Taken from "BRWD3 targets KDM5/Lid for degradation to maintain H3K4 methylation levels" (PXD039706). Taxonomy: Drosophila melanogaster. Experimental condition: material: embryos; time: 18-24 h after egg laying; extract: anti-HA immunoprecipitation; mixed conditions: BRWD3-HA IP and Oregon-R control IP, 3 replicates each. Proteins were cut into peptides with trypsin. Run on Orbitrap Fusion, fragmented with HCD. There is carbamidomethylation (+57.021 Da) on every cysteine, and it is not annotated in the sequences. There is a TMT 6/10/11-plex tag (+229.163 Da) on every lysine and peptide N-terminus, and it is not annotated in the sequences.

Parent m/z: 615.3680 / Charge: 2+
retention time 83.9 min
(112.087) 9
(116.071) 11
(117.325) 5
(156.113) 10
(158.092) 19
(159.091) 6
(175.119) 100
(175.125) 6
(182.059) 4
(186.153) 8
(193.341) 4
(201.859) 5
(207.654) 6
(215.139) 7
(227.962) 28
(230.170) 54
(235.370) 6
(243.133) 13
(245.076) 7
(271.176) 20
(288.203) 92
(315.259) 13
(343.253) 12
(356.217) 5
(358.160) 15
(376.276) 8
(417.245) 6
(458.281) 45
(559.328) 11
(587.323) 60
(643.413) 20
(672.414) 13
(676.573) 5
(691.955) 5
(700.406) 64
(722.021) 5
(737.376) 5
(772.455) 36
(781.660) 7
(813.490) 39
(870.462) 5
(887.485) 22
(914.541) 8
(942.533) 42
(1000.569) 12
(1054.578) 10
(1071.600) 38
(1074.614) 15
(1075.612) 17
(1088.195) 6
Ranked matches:
#1 IDEILELR (near certain)
Elemental formula: C52[13C]4H97N12[15N]O17; Share of listed intensity explained: 76%; Backbone bonds with an ion: 7 of 7; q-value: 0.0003; Protein: Signal recognition particle subunit SRP68 (Srp68, Q9VSS2); Residues: 235-242; Observed mass: 1228.721 Da
Labelled peaks: imm. R-NH3 (112.087), y1-NH3+ (158.092), y1+ (175.119), int. EI-CO (215.139), tag ion (230.170), int. EI (243.133), int. DE (245.076), y2-NH3+ (271.176), y2+ (288.203), a1+ (315.259), b1+ (343.253), int. EIL (356.217), int. DEI (358.160), y3+ (417.245), b2+ (458.281), a3+ (559.328), b3+ (587.323), y5+ (643.413), a4+ (672.414), b4+ (700.406), y6+ (772.455), b5+ (813.490), y7-NH3+ (870.462), y7+ (887.485), a6+ (914.541), b6+ (942.533)